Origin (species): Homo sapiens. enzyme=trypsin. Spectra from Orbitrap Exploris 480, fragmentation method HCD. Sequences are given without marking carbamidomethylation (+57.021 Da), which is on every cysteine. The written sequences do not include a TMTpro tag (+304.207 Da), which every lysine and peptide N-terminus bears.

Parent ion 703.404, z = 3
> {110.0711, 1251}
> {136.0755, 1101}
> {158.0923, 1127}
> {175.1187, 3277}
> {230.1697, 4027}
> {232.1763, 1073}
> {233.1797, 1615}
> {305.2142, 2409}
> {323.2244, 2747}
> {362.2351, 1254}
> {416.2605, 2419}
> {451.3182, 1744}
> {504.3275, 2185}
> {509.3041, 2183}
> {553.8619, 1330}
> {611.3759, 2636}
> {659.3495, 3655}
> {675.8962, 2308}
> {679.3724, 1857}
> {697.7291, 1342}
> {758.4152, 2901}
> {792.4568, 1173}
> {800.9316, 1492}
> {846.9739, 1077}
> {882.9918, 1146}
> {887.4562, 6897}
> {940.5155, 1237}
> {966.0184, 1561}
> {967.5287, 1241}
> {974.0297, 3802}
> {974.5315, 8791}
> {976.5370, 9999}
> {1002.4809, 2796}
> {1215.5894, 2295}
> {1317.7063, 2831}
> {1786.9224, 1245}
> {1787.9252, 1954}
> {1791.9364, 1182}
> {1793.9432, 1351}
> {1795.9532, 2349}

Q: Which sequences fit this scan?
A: GKVNVDEVGGEALGR (0.99)

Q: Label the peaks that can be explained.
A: 175.1187 [y1 +R], 416.2605 [y4 +ALG], 659.3495 [y7 +GGE], 758.4152 [y8 +V], 887.4562 [y9 +E], 1002.4809 [y10 +D], 1215.5894 [y12 +NV], 362.2351 [b1 +G], 504.3275 [b4^2+ +KVN], 553.8619 [b5^2+ +V], 611.3759 [b6^2+ +D], 675.8962 [b7^2+ +E], 846.9739 [b11^2+], 158.0923 [y1-NH3], 697.7291 [precursor-NH3^3+], 305.2142 [tag ion]